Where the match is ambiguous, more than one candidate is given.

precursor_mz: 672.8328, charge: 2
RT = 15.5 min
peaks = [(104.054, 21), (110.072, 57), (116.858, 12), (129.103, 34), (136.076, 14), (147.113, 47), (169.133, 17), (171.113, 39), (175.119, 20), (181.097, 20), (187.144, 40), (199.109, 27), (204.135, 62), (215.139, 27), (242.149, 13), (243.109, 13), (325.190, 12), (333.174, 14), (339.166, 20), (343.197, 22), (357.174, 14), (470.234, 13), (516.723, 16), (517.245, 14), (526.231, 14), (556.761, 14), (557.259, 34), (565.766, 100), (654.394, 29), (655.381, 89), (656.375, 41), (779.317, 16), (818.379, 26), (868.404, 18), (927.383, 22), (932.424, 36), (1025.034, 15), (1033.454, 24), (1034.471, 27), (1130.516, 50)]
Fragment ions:
y1 +K 147.113
y2 +G 204.135
y3 +E 333.174
y4 +H 470.234
y5 +S 557.259
y7 +FN 818.379
y8 +N 932.424
y9 +T 1033.454
y9++ 517.245
y10 +P 1130.516
y10++ 565.766
b2 +LT 215.139
y1-H2O 129.103
y10-H2O++ 556.761
a2 187.144
TP-CO internal 171.113
TP-H2O internal 181.097
TP internal 199.109
imm(H) 110.072
Putative peptide: LTPTNFNSHEGK
Posterior probability: 99%
Other candidates: none
Modifications: none
Formula: C58H89N17O20
Calculated mass: 1343.6470 Da
Precursor mass error: +3.0 ppm
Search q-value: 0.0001
Observed mass: 1343.651 Da

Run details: Digestion was done with trypsin. Peptides were fragmented with HCD.